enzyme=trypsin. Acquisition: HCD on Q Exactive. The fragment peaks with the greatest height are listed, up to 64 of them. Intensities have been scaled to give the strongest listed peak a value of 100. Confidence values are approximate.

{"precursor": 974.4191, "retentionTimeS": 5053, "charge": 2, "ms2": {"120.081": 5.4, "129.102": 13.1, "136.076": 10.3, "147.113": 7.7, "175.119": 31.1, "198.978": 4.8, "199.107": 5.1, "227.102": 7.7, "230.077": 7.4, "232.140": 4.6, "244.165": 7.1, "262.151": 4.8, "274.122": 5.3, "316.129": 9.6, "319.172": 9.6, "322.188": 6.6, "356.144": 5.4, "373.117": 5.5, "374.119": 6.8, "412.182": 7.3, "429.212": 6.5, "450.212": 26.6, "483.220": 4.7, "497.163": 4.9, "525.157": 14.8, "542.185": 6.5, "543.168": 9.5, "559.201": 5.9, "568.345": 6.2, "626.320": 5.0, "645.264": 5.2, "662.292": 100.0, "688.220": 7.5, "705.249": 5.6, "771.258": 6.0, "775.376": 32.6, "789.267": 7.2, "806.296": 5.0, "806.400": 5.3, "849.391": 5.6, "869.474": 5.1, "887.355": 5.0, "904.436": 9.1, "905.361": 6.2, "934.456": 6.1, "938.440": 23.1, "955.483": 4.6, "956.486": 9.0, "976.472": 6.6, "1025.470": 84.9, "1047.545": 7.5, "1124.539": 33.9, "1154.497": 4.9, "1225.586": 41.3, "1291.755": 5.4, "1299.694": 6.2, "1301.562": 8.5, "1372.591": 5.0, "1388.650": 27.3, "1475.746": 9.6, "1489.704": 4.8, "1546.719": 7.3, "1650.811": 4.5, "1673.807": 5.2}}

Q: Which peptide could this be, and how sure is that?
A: DNGDGTYTVSYLPDMSGR - 0.99

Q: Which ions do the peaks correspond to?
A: [(136.076, "Y immonium"), (175.119, "y1"), (230.077, "b2"), (232.140, "y2"), (319.172, "y3"), (450.212, "y4"), (542.185, "b6-18"), (543.168, "b6-17"), (645.264, "y6-17"), (662.292, "y6"), (705.249, "b7-18"), (775.376, "y7"), (806.296, "b8-18"), (905.361, "b9-18"), (938.440, "y8"), (1025.470, "y9"), (1124.539, "y10"), (1225.586, "y11"), (1388.650, "y12"), (1489.704, "y13"), (1546.719, "y14")]

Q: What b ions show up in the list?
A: b2.